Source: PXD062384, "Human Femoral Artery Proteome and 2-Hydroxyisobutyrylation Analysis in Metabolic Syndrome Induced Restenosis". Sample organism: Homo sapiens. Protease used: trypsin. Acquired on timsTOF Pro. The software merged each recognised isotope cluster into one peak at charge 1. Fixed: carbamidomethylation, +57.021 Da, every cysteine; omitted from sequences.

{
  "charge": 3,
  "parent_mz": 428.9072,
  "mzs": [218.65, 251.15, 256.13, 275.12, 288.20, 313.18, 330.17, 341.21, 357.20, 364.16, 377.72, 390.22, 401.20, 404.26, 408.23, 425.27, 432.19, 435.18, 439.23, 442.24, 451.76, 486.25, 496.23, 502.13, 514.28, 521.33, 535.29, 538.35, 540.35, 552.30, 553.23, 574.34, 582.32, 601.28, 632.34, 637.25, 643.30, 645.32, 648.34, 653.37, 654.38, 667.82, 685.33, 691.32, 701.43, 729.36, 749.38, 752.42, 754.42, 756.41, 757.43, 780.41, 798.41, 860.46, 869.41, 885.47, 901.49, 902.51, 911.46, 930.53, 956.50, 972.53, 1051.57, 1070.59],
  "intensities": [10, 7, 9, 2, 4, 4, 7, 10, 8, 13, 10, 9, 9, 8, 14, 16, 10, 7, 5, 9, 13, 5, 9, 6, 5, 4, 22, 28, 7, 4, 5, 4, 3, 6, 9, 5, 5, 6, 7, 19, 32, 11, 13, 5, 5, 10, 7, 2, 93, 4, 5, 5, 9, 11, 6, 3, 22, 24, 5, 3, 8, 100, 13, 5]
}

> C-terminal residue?
R = arginine.

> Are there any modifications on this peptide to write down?
No, there is none to report.

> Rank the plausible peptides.
KSPAFTDLHLR, 0.99

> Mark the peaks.
int(LH) at 251.15, y2 at 288.20, int(TDL) at 330.17, y9+++ at 357.20, y6++ at 377.72, y3-NH3 at 408.23, y3 at 425.27, y7-H2O++ at 442.24, b5-NH3 at 514.28, y4-NH3 at 521.33, y9++ at 535.29, y4 at 538.35, b6 at 632.34, y5 at 653.37, b7-H2O at 729.36, y6 at 754.42, b8 at 860.46, y7 at 901.49, y8 at 972.53, y9-H2O at 1051.57